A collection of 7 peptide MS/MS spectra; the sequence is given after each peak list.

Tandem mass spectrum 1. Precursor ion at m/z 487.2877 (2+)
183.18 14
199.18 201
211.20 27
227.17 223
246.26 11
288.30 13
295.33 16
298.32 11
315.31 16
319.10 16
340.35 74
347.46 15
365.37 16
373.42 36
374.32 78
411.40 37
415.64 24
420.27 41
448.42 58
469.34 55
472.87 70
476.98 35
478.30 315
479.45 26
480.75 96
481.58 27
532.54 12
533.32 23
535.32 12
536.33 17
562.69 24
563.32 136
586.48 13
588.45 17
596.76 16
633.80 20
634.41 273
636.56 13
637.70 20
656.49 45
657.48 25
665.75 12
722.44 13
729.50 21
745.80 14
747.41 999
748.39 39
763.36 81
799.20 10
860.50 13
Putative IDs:
- LILADTTAR	high
Chemical formula: C42H76N12O14
Mass error: +0.5 ppm
From protein: Arginine--tRNA ligase (argS, B1XPX8)
Matched peaks: 199.18 a2; 227.17 b2; 246.26 y2; 340.35 b3; 374.32 y7++; 411.40 b4; 448.42 y4; 478.30 parent-H2O++; 563.32 y5; 634.41 y6; 729.50 y7-H2O; 747.41 y7; 748.39 y7 isotope

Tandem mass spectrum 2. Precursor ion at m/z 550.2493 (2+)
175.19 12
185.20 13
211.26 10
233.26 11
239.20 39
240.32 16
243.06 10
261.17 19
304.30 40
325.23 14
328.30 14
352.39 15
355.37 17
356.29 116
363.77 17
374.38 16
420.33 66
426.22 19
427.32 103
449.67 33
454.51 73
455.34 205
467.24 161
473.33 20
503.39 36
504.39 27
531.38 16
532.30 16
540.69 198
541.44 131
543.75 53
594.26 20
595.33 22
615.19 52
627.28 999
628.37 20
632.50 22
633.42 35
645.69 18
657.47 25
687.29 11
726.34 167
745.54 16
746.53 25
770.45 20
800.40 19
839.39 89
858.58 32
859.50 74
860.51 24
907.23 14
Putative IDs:
- EMLVC(+57.02)YER	high
Chemical formula: C46H74N12O15S2
Mass error: +0.2 ppm
From protein: Glucosylglycerol-phosphate synthase (ggpS, O65979)
Matched peaks: 304.30 y2; 356.29 b3-H2O; 420.33 y6++; 455.34 b4-H2O; 467.24 y3; 473.33 b4; 541.44 parent-H2O++; 615.19 b5-H2O; 627.28 y4; 628.37 y4 isotope; 633.42 b5; 726.34 y5; 839.39 y6

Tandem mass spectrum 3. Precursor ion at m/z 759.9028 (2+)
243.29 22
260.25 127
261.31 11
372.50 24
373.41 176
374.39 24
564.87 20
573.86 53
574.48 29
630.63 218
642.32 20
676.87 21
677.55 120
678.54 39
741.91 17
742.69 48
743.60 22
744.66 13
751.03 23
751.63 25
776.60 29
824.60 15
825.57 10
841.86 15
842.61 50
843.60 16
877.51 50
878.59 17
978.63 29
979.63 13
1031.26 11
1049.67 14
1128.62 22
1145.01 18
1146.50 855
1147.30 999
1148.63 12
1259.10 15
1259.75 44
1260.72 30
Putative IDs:
- MQIPATTVPAFSAGK	high
Chemical formula: C68H111N17O20S
Mass error: -0.1 ppm
From protein: HU family DNA-binding protein (L3556_14605, A0ABT6F2R6)
Matched peaks: 243.29 b2-NH3; 260.25 b2; 373.41 b3; 374.39 b3 isotope; 564.87 y12-H2O++; 573.86 y12++; 630.63 y13++; 642.32 b6; 677.55 y7; 678.54 y7 isotope; 751.03 parent-H2O++; 776.60 y8; 842.61 b8; 843.60 b8 isotope; 877.51 y9; 878.59 y9 isotope; 978.63 y10; 979.63 y10 isotope; 1128.62 y12-H2O; 1146.50 y12; 1259.75 y13; 1260.72 y13 isotope

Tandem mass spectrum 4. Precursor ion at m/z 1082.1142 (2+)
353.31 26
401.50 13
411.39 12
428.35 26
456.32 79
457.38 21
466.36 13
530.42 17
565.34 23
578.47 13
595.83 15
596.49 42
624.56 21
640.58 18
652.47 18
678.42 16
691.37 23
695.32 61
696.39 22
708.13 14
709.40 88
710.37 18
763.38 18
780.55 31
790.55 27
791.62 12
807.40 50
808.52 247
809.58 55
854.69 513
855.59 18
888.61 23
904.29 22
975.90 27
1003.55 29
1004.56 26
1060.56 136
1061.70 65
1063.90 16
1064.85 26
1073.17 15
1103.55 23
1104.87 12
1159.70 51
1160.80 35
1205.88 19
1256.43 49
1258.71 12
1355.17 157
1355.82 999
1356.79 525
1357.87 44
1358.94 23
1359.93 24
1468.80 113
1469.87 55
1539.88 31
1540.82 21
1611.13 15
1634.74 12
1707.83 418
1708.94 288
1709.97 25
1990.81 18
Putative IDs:
- IVSGVPAAIPVVGDQMVELLR	high
Chemical formula: C97H167N25O28S
Mass error: +0.2 ppm
From protein: Cytochrome b6 (petB, P28056)
Matched peaks: 428.35 a5; 456.32 b5; 457.38 b5 isotope; 530.42 y4; 596.49 a7; 624.56 b7; 695.32 b8; 696.39 b8 isotope; 780.55 a9; 790.55 b9-H2O; 791.62 b9-H2O isotope; 808.52 b9; 809.58 b9 isotope; 854.69 y16++; 888.61 y7; 904.29 y17++; 1003.55 y8; 1060.56 y9; 1061.70 y9 isotope; 1159.70 y10; 1355.82 y12; 1356.79 y12 isotope; 1468.80 y13; 1469.87 y13 isotope; 1539.88 y14; 1540.82 y14 isotope; 1707.83 y16; 1708.94 y16 isotope

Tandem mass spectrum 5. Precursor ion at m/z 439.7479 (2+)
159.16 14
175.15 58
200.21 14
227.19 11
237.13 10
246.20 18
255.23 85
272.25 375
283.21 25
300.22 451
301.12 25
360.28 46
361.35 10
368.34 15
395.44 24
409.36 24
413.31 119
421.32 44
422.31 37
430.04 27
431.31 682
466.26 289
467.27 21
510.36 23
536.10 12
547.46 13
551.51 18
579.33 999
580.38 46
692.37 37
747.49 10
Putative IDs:
- WLIGYAR	high
Chemical formula: C43H63N11O9
Mass error: +0.3 ppm
From protein: Small ribosomal subunit protein uS7 (rpsG, B1XI65)
Matched peaks: 175.15 y1; 246.20 y2; 272.25 a2; 283.21 b2-NH3; 300.22 b2; 409.36 y3; 413.31 b3; 466.26 y4; 467.27 y4 isotope; 579.33 y5; 580.38 y5 isotope; 692.37 y6

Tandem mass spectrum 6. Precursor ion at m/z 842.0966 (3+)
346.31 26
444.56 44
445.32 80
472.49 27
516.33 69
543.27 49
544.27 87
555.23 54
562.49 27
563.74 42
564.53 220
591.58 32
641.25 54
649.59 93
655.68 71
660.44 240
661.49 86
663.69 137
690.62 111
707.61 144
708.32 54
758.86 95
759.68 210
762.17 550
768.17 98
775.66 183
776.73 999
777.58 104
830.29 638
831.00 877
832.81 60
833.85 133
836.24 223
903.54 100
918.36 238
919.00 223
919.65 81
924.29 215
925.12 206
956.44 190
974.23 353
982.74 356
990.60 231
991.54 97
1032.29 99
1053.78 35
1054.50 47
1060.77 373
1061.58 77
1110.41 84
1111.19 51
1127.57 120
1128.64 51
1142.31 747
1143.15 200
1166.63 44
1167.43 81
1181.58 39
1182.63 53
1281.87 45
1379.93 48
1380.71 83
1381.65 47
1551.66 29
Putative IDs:
- QLYGVQFHPEVVHSQDGMALIR	high
Chemical formula: C113H174N32O32S
Mass error: -0.5 ppm
From protein: GMP synthase [glutamine-hydrolyzing] (guaA, B1XLR5)
Matched peaks: 445.32 b4-NH3; 472.49 y4; 543.27 b5-H2O; 544.27 b5-NH3; 563.74 y15+++; 564.53 y10++; 649.59 y17-H2O+++ or b11++; 655.68 y17+++; 660.44 y6; 661.49 y6 isotope; 663.69 y12++; 690.62 b12-H2O++; 707.61 y19+++; 758.86 b13-H2O++; 762.17 y20+++; 768.17 b13++; 775.66 y7; 776.73 y14++; 903.54 y8; 918.36 y16++; 924.29 b16-H2O++; 956.44 b8-NH3; 982.74 y17++; 990.60 y9; 991.54 y9 isotope; 1032.29 y18++; 1060.77 y19++; 1127.57 y10; 1128.64 y10 isotope; 1142.31 y20++; 1166.63 b21-H2O++; 1181.58 b10-H2O; 1182.63 b10-NH3; 1380.71 b12-NH3; 1381.65 b12-NH3 isotope; 1551.66 y14

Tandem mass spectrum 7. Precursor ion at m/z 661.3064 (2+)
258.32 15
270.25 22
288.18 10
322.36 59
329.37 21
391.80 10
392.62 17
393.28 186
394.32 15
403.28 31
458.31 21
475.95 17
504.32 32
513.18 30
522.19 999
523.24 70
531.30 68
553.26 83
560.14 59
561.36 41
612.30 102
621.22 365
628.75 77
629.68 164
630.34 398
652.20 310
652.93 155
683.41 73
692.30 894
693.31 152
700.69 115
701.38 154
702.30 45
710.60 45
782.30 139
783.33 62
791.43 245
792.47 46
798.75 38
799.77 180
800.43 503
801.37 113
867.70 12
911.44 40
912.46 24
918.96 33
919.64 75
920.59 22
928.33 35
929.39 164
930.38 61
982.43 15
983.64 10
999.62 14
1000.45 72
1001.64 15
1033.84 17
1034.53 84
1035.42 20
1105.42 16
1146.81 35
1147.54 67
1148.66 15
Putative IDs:
- DTADQVAVEAM(+15.99)R	high
Chemical formula: C52H88N16O22S
Mass error: +0.2 ppm
From protein: D-fructose 1,6-bisphosphatase class 2/sedoheptulose 1,7-bisphosphatase (SYNPCC7002_A1301, B1XLK5)
Matched peaks: 270.25 b3-H2O; 322.36 y2; 393.28 y3; 394.32 y3 isotope; 403.28 b4; 504.32 y4-H2O; 513.18 b5-H2O; 522.19 y4; 523.24 y4 isotope; 531.30 b5; 553.26 y10++; 612.30 b6-H2O; 621.22 y5; 630.34 b6; 652.20 parent-H2O++; 683.41 b7-H2O; 692.30 y6; 693.31 y6 isotope; 701.38 b7; 702.30 b7 isotope; 782.30 b8-H2O; 791.43 y7; 792.47 y7 isotope; 800.43 b8; 801.37 b8 isotope; 911.44 b9-H2O; 919.64 y8; 920.59 y8 isotope; 929.39 b9; 930.38 b9 isotope; 1000.45 b10; 1001.64 b10 isotope; 1034.53 y9; 1035.42 y9 isotope; 1147.54 b11; 1148.66 b11 isotope

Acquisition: Organisms in this study: Synechococcus sp. and Picosynechococcus sp. PCC 7002. APEX2 proximity labelling was used to map the thylakoid lumen proteome of the cyanobacterium Synechococcus sp. PCC 7002. Biotinylated proteins from cells expressing lumen-targeted PsbU-APEX2 were compared with those from cells expressing cytoplasmic GFP-APEX2 (two independent samples each) by label-free proteomics. Digest: trypsin. MS instrument: Q Exactive HF-X. Low-resolution MS/MS; allow 0.5 m/z on fragment masses.